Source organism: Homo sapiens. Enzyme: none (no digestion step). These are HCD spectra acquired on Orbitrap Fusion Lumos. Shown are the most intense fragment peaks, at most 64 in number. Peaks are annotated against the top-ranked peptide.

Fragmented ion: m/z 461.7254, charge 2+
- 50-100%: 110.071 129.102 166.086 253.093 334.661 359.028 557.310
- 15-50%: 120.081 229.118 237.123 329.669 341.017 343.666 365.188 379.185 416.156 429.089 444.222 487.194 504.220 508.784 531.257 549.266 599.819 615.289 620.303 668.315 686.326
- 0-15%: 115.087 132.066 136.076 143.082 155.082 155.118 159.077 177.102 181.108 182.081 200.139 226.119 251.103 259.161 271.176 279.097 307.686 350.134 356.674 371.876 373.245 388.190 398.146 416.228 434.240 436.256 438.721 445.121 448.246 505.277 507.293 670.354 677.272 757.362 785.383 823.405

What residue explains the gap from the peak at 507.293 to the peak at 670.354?
Delta = 163.061; match: tyrosine (Y) (residue mass 163.063).

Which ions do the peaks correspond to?
| m/z | ion |
|---|---|
| 166.086 | y1 +F |
| 237.123 | y2 +A |
| 436.256 | y4 +KA |
| 507.293 | y5 +A |
| 670.354 | y6 +Y |
| 785.383 | y7 +D |
| 253.093 | b2 +HD |
| 416.156 | b3 +Y |
| 487.194 | b4 +A |
| 615.289 | b5 +K |
| 686.326 | b6 +A |
| 343.666 | b6++ |
| 757.362 | b7 +A |
| 379.185 | b7++ |
| 398.146 | b3-H2O |
| 668.315 | b6-H2O |
| 334.661 | b6-H2O++ |
| 115.087 | internal AA-CO |
| 143.082 | internal AA |
| 200.139 | internal AK |
| 251.103 | internal DY-CO |
| 271.176 | internal AKA |
| 279.097 | internal DY |
| 350.134 | internal DYA |
| 434.240 | internal YAKA |
| 110.071 | imm. H |
| 120.081 | imm. F |
| 136.076 | imm. Y |

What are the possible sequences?
HDYAKAAF [99%]

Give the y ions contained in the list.
y1, y2, y4, y5, y6 and y7.